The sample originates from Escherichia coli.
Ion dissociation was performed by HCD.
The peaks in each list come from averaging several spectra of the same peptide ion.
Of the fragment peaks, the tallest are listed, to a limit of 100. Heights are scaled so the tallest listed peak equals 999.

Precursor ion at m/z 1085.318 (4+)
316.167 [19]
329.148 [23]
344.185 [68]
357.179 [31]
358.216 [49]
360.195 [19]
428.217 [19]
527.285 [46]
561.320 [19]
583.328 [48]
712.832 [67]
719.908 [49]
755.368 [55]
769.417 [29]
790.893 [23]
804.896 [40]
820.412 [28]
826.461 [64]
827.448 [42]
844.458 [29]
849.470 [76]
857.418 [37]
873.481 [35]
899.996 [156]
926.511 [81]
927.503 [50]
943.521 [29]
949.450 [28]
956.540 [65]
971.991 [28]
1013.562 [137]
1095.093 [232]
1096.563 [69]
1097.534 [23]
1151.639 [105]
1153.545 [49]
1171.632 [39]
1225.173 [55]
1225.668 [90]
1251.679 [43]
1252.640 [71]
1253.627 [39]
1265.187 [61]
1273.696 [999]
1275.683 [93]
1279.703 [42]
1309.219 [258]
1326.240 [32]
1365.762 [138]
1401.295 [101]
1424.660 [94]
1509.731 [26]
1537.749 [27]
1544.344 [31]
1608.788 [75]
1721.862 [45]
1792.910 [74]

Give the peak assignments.
719.908: y12^2; 826.461: y14^2; 899.996: y15^2; 956.540: y16^2; 1013.562: y17^2; 1095.093: y18^2; 1151.639: y19^2; 1225.173: y20^2; 1273.696: y21^2; 849.470: y21^3; 1309.219: y22^2; 1365.762: y23^2; 1401.295: y24^2; 561.320: b4; 820.412: b7; 949.450: b8; 1153.545: b10; 1424.660: b13; 712.832: b13^2; 1537.749: b14; 1608.788: b15; 804.896: b15^2; 1721.862: b16; 1792.910: b17; 1251.679: y10-NH3; 1265.187: y21-NH3^2; 316.167: b5-NH3^2; 344.185: b6-H2O^2; 329.148: int. GVGD; 357.179: int. GDIA; 358.216: int. PFI; 1225.668: y20^2 13C

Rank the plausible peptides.
VKWFSGDEFGVGDIAIAPFIYNLFNVGLTWTPRPNLQR, probability 99%

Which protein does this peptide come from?
Glutathione S-transferase GstB (gstB, P0ACA7), residues 151 to 188.

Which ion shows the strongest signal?
It is y21^2 at m/z 1273.696: the last 21 residues (PFIYNLFNVGLTWTPRPNLQR), charge 2+.